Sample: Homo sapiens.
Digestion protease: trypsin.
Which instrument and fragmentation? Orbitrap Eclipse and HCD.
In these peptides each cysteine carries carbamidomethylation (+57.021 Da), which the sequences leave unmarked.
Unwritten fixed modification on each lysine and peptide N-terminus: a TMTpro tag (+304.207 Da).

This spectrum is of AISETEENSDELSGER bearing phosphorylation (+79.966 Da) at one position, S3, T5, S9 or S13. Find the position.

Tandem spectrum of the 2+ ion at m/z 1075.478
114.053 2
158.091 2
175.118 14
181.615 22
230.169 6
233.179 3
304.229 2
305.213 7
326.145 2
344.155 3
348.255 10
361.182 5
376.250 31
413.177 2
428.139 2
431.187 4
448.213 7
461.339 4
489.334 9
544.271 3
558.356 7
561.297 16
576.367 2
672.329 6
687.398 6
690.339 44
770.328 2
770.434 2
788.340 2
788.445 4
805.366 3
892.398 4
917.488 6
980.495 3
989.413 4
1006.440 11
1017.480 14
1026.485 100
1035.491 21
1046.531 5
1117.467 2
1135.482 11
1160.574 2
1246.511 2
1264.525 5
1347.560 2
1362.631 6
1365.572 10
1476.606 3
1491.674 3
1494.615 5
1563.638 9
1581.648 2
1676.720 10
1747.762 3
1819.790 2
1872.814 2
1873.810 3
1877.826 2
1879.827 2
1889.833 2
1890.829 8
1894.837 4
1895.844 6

S3 is the site: AIS[Phospho]ETEENSDELSGER. Placement on S3 fits y(12) at 1365.572 and y(13) at 1494.615; placement on T5 does not. y(9) at 1006.440, y(10) at 1135.482 and y(12) at 1365.572 will fit S3 but will not fit S9. Evidence: y(5) at 561.297, y(6) at 690.339 and y(9) at 1006.440. Fits S3. Does not fit S13.

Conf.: secure
Labelled peaks: 175.118 [y(1)], 361.182 [y(3)], 448.213 [y(4)], 561.297 [y(5)], 690.339 [y(6)], 805.366 [y(7)], 892.398 [y(8)], 1006.440 [y(9)], 1135.482 [y(10)], 1264.525 [y(11)], 1365.572 [y(12)], 1494.615 [y(13)], 376.250 [b(1)], 489.334 [b(2)], 158.091 [y(1)-NH3], 344.155 [y(3)-NH3], 431.187 [y(4)-NH3], 544.271 [y(5)-NH3], 672.329 [y(6)-H2O], 788.340 [y(7)-NH3], 989.413 [y(9)-NH3], 1117.467 [y(10)-H2O], 1246.511 [y(11)-H2O], 1347.560 [y(12)-H2O], 1476.606 [y(13)-H2O], 1563.638 [y(14)-H3PO4], 1676.720 [y(15)-H3PO4], 558.356 [b(3)-H3PO4], 687.398 [b(4)-H3PO4], 788.445 [b(5)-H3PO4], 917.488 [b(6)-H3PO4], 1046.531 [b(7)-H3PO4], 1160.574 [b(8)-H3PO4], 1362.631 [b(10)-H3PO4], 1491.674 [b(11)-H3PO4], 348.255 [a(1)], 461.339 [a(2)], 1026.485 [p-H3PO4++], 305.213 [cleaved tag]